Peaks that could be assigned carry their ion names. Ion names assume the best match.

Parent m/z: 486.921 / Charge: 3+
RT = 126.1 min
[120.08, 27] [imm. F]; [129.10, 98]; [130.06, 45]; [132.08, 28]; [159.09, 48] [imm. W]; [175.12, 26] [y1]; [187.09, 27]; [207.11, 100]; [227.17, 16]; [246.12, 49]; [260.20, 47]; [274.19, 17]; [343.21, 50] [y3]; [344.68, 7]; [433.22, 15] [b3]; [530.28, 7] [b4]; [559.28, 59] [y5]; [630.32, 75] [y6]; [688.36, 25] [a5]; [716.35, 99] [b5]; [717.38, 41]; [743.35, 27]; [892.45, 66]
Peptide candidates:
  RFEPWLASEPAR: firm
Calculated monoisotopic mass: 1457.7415 Da; Explained intensity: 43%; Measured neutral mass: 1457.741 Da; Order not shown by the fragments: R1-E3, S8-E9, P10-A11

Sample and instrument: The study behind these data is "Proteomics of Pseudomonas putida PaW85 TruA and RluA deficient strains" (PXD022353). The specimen is from Pseudomonas putida KT2440. The peptides come from proteins digested with trypsin. Instrument used: LTQ Orbitrap XL.